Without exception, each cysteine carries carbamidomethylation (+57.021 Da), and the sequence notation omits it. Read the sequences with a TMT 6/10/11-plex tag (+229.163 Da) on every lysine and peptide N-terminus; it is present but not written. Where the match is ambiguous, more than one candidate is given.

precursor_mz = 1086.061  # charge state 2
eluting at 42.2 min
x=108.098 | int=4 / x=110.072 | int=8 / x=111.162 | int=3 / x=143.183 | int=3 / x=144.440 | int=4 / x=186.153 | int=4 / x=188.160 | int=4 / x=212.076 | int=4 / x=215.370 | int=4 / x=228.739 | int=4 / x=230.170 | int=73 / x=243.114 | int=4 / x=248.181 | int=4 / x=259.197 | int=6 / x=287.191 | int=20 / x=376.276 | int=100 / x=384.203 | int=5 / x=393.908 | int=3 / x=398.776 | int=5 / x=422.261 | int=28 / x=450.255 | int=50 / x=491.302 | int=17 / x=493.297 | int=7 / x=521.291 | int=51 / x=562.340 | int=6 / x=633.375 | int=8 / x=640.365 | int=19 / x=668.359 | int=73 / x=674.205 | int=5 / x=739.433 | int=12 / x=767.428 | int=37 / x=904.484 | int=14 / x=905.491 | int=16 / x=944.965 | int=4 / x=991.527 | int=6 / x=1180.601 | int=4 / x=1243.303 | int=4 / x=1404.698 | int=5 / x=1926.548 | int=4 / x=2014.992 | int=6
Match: GYAFVHFETQEAADK - 99%
Monoisotopic mass: 2170.1101 Da; Matched intensity: 89%; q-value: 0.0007; Protein's organism: Mus musculus; Precursor neutral mass: 2170.107 Da; Order taken from the database: F7-E8, T9-E11
Fragment annotation: 110.072 (immonium H), 230.170 (whole tag), 259.197 (a1), 287.191 (b1), 376.276 (y1), 384.203 (int(FVH)), 422.261 (a2), 450.255 (b2), 491.302 (y2), 493.297 (a3), 521.291 (b3), 562.340 (y3), 633.375 (y4), 640.365 (a4), 668.359 (b4), 739.433 (a5), 767.428 (b5), 904.484 (b6), 905.491 (b6 isotope), 991.527 (y7), 1180.601 (b8), 1404.698 (y10)

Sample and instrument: Material from Mus musculus was analysed. Proteins were digested with trypsin. The instrument in this experiment was Q Exactive; ions were fragmented by HCD.